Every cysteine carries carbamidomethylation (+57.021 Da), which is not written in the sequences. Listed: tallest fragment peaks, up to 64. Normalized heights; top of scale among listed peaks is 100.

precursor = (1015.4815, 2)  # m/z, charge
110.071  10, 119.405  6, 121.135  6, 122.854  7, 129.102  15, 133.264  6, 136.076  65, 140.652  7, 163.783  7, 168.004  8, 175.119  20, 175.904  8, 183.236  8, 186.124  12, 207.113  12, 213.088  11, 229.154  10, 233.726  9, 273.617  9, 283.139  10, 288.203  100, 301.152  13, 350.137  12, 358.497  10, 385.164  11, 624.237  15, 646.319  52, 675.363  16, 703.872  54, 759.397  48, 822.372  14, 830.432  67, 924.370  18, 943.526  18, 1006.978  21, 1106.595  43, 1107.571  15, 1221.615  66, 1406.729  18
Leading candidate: [Gln->pyro-Glu]-QYAYDGKDYLALNEDLR (prob. 50%); or [Gln->pyro-Glu]-QYAYDGKDYIALNEDLR (prob. 50%)
Mass alone cannot separate the I and L versions.
Explained peaks for the first candidate:
* 288.203 = y2
* 830.432 = y7
* 1221.615 = y10
* 136.076 = immonium Y
* 703.872 = y12++
* 646.319 = y5
* 759.397 = y6
* 1106.595 = y9
* 1006.978 = precursor-NH3++
* 175.119 = y1
* 943.526 = y8
* 924.370 = b8
* 1406.729 = y12
* 675.363 = y11++
* 624.237 = b5
* 301.152 = int DGK
* 186.124 = int GK
* 350.137 = int AYD

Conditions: The specimen is from Homo sapiens. Fragmented using HCD.